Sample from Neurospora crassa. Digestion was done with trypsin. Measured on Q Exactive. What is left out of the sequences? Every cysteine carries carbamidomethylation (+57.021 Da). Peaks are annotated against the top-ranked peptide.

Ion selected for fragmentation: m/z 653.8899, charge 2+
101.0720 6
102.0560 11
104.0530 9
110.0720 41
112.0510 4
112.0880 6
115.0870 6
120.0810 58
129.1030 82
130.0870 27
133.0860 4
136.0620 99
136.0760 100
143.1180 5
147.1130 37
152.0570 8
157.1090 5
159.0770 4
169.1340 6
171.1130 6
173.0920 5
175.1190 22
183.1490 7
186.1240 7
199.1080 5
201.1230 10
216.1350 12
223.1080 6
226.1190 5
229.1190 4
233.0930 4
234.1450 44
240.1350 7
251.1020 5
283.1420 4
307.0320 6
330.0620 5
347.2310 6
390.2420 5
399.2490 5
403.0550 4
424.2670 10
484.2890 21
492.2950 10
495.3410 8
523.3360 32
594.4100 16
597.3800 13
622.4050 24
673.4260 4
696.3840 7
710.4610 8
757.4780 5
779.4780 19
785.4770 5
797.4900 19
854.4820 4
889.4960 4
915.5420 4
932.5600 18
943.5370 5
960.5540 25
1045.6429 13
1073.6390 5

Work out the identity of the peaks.
y1 +K at 147.1130, y2 +S at 234.1450, y3 +I at 347.2310, b4 at 484.2890, b5 +L at 597.3800, b6 +I at 710.4610, b7 +S at 797.4900, b7++ at 399.2490, b8 +Y at 960.5540, b9 +I at 1073.6390, y1-H2O at 129.1030, y1-NH3 at 130.0870, y2-H2O at 216.1350, b7-H2O at 779.4780, b7-H2O++ at 390.2420, a8 at 932.5600, a9 at 1045.6429, imm R-NH3 at 112.0880, imm Y at 136.0760

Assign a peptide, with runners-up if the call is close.
RVLDLISYISK [confident]

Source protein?
Glyceraldehyde-3-phosphate dehydrogenase (gpd-1, P54118), residues 322 to 332.